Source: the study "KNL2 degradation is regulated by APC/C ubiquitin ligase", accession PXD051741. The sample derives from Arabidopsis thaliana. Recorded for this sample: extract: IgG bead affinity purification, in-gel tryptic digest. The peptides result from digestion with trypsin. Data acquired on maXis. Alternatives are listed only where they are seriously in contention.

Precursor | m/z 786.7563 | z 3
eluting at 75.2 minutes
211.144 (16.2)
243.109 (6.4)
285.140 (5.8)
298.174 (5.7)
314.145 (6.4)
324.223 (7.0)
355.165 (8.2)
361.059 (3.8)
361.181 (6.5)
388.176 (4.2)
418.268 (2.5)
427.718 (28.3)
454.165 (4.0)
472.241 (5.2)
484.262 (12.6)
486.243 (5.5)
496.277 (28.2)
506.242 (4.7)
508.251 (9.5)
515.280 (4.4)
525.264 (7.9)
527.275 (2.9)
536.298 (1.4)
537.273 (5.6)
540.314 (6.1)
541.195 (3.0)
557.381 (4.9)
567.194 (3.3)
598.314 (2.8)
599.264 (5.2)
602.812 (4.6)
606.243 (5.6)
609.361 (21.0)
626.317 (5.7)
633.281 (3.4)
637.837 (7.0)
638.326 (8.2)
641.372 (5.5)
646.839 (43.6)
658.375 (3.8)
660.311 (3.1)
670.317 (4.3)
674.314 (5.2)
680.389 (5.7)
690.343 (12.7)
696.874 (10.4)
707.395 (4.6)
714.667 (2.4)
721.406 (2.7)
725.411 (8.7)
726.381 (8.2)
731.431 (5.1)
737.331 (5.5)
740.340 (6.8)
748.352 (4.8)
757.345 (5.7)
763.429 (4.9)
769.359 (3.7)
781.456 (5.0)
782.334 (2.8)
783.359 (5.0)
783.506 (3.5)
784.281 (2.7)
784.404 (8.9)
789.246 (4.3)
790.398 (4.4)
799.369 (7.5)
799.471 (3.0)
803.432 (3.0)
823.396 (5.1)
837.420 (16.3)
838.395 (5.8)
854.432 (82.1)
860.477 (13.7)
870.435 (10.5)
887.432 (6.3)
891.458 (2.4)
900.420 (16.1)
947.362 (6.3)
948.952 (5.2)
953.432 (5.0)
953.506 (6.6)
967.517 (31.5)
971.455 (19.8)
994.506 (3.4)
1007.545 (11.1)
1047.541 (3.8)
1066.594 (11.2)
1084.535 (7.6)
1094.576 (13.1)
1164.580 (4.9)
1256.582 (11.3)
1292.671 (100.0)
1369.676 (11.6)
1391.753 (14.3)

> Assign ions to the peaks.
b2 = 243.109; int VPT = 298.174; b3 = 314.145; y4 = 418.268; b5 = 540.314; y11++ = 598.314; y12-H2O++ = 637.837; b6-NH3 = 638.326; y12++ = 646.839; b7 = 726.381; y7 = 731.431; b9-NH3 = 837.420; b9 = 854.432; y8 = 860.477; b10 = 967.517; y9 = 1007.545; b11 = 1066.594; y10 = 1094.576; y12 = 1292.671; y13 = 1391.753

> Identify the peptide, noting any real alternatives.
NQALIDAGAIVPTSFEALESAIK, 99%

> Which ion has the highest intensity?
The ion observed at m/z 1292.671 is y12. It represents the last 12 residues (PTSFEALESAIK), charge 1+.

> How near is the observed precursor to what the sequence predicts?
The calculated m/z comes out at 786.7566, for an error of -0.3 ppm.